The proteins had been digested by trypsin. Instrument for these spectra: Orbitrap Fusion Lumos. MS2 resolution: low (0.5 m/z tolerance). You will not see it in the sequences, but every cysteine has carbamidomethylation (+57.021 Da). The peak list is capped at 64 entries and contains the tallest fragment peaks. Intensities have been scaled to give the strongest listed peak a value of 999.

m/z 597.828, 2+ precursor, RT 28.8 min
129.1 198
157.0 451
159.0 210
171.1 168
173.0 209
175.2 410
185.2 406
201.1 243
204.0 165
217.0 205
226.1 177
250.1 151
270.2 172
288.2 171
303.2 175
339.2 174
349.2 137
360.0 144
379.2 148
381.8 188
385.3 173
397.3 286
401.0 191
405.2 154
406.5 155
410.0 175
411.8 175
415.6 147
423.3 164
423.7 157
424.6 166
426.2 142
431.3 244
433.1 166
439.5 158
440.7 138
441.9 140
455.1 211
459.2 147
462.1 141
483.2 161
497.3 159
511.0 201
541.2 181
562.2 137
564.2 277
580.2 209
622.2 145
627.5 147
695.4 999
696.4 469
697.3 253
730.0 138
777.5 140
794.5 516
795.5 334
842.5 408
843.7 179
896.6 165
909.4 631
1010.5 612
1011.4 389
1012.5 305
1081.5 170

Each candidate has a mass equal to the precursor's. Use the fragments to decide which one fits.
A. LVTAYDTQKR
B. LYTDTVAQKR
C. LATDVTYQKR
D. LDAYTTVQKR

Answer: C

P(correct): 99%
Peak identities:
y5	695.4
y7	909.4
y8	1010.5
y6	794.5
y5 M+1	696.4
a2 or y1-H2O	157.0
y1	175.2
b2	185.2
y8 M+1	1011.4
y6 M+1	795.5
y3	431.3
y2	303.2
y9	1081.5
y6-NH3	777.5